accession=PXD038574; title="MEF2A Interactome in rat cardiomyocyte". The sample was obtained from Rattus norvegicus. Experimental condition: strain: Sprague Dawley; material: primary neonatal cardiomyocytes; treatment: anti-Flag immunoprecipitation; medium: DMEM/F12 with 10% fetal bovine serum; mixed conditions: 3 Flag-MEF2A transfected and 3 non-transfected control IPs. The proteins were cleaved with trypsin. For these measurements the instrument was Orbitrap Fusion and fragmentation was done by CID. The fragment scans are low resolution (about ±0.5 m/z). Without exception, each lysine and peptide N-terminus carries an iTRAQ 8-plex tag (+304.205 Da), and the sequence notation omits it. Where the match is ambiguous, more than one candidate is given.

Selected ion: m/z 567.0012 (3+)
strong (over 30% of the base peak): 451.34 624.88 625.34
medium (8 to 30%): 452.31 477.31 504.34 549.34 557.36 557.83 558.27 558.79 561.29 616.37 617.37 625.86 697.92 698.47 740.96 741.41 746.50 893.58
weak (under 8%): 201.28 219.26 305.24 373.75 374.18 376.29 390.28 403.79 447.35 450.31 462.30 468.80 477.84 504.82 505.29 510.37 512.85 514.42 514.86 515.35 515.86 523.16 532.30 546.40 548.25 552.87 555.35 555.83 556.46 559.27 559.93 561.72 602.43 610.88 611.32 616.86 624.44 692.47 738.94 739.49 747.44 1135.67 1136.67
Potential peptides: {"AQLEFNQIK": 0.99}
Chemical formula: C63[13C]14H127N19[15N]2O21
Bond coverage: 6 of 8
Precursor neutral mass: 1697.982 Da
Annotated peaks: y1 = 451.34; b8(2+) = 624.88; b4 = 746.50; y1 iso1 = 452.31; b2 or b6(2+) = 504.34; b5 = 893.58; precursor-H2O(3+) = 561.29; y5(2+) = 477.31; b4 iso1 = 747.44; b7 = 1135.67; b5(2+) = 447.35; b7 iso1 = 1136.67; y4(2+) = 403.79; b1 = 376.29; y3 = 692.47; y2-H2O = 546.40; b4(2+) = 373.75